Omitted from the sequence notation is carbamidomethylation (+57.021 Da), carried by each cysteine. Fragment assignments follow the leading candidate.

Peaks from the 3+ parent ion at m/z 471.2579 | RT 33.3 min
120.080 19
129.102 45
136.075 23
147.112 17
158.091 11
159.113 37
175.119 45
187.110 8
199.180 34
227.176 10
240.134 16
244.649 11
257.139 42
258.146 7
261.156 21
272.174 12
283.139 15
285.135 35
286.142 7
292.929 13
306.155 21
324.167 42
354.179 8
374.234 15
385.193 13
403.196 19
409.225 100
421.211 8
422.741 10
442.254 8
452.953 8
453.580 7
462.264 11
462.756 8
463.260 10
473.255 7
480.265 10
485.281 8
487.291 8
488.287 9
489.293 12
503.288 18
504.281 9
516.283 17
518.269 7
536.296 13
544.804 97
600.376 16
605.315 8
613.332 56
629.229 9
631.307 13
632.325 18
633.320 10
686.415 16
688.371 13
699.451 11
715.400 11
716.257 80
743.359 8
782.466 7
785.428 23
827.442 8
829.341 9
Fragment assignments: 175.119 = y1 +R; 489.293 = y4 +GTR; 422.741 = y8²⁺; 544.804 = y10²⁺ +FP; 613.332 = y11²⁺ +H; 409.225 = y11³⁺; 187.110 = b2 +SV; 324.167 = b3 +H; 158.091 = y1-NH3; 827.442 = y8-NH3; 462.264 = y9-H2O²⁺; 462.756 = y9-NH3²⁺; 536.296 = y10-NH3²⁺; 306.155 = b3-H2O; 159.113 = a2; 240.134 = int. VGT-H2O; 258.146 = int. VGT; 283.139 = int. PGQ; 354.179 = int. PGQA; 120.080 = immonium F
Top candidate: SVHFPGQAVGTRR (90%)
Calculated mass: 1410.7480 Da | Precursor mass error: +2.7 ppm | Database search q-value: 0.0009 | From protein: Glutamine--fructose-6-phosphate aminotransferase [isomerizing] 1 (GFPT1, Q06210) | Position in protein: 191-203 | Order taken from the database: S1-V2, F4-P5, G6-V9, G10-R12

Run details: The material is from Homo sapiens. The proteins underwent trypsin digestion. The fragmentation method was HCD, and the measurements were made on Orbitrap Eclipse.